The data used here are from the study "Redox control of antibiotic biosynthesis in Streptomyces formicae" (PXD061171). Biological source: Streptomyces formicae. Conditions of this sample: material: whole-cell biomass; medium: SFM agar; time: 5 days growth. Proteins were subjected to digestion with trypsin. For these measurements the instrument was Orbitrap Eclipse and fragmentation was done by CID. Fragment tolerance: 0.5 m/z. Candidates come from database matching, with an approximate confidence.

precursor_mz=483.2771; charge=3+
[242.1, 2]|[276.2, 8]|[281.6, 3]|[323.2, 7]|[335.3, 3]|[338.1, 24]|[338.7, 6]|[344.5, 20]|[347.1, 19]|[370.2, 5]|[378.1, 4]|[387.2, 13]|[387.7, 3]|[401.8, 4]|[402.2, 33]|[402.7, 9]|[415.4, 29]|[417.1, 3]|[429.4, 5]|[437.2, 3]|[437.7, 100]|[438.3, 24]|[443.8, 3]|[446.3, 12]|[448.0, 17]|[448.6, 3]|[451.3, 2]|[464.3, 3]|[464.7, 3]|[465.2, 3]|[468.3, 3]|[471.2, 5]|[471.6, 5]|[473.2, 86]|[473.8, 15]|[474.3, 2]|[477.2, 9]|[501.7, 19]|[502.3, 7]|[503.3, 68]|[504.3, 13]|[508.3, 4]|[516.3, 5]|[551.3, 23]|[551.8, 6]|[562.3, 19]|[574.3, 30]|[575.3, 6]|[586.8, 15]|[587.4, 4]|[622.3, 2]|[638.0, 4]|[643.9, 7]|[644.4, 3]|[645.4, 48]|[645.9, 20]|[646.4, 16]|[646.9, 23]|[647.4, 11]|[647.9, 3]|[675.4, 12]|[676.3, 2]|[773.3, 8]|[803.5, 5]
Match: [TMTpro]-EQLQAAGVATR 99%
PTMs: a TMTpro tag on the N-terminus
Chemical formula: C55[13C]7H107N17[15N]2O20
Precursor error: -1.4 ppm
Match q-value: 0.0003
Organism: Streptomyces formicae
Precursor neutral mass: 1446.809 Da
Identified fragments: 276.2 = y2 +TR; 347.1 = y3 +A; 446.3 = y4 +V; 503.3 = y5 +G; 574.3 = y6 +A; 645.4 = y7 +A; 323.2 = y7++; 773.3 = y8 +Q; 387.2 = y8++; 443.8 = y9++ +L; 562.3 = b2 +[TMTpro]-EQ; 675.4 = b3 +L; 803.5 = b4 +Q; 402.2 = b4++; 437.7 = b5++ +A; 473.2 = b6++ +A; 501.7 = b7++ +G; 551.3 = b8++ +V; 586.8 = b9++ +A; 477.2 = prec-H2O+++; 504.3 = y5 M+1; 575.3 = y6 M+1; 676.3 = b3 M+1